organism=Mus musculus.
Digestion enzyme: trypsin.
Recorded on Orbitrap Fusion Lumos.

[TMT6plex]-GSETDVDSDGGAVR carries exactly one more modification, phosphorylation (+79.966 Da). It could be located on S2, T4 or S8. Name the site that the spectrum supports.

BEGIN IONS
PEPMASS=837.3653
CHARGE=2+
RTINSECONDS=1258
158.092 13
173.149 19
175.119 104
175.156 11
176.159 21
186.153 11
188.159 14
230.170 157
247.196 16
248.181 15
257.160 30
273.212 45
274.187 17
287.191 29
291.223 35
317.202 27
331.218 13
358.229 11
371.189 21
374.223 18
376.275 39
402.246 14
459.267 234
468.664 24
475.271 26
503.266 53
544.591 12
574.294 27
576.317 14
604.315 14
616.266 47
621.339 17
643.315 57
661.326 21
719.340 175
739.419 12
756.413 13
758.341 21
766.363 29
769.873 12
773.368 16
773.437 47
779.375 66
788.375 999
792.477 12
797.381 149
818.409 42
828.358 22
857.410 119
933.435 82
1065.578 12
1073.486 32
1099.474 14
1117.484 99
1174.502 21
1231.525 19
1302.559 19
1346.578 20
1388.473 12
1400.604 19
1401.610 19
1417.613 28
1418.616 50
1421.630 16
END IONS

The signal assigned to b_5+ at 719.340, b_6+ at 818.409 and b_7+ at 933.435 is compatible with S8 and not with T4. On the basis of b_3+ at 503.266, b_5+ at 719.340 and b_7+ at 933.435, the site that fits is S8, not S2. Modified at S8: [TMT6plex]-GSETDVDS[Phospho]DGGAVR.

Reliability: 0.99
Peak identities:
m/z 158.09: y_1-NH3+
m/z 175.12: y_1+
m/z 230.17: tag ion
m/z 257.16: y_2-NH3+
m/z 274.19: y_2+
m/z 287.19: b_1+
m/z 374.22: b_2+
m/z 402.25: y_4+
m/z 459.27: y_5+
m/z 475.27: a_3+
m/z 503.27: b_3+
m/z 574.29: y_6+
m/z 576.32: a_4+
m/z 604.32: b_4+
m/z 643.32: y_7-H3PO4+
m/z 719.34: b_5+
m/z 758.34: y_8-H3PO4+
m/z 788.38: parent-H3PO4++
m/z 818.41: b_6+
m/z 828.36: parent-H2O++
m/z 857.41: y_9-H3PO4+
m/z 933.44: b_7+
m/z 1073.49: y_11-H3PO4+
m/z 1117.48: b_9-H3PO4+
m/z 1174.50: b_10-H3PO4+
m/z 1231.53: b_11-H3PO4+
m/z 1302.56: b_12-H3PO4+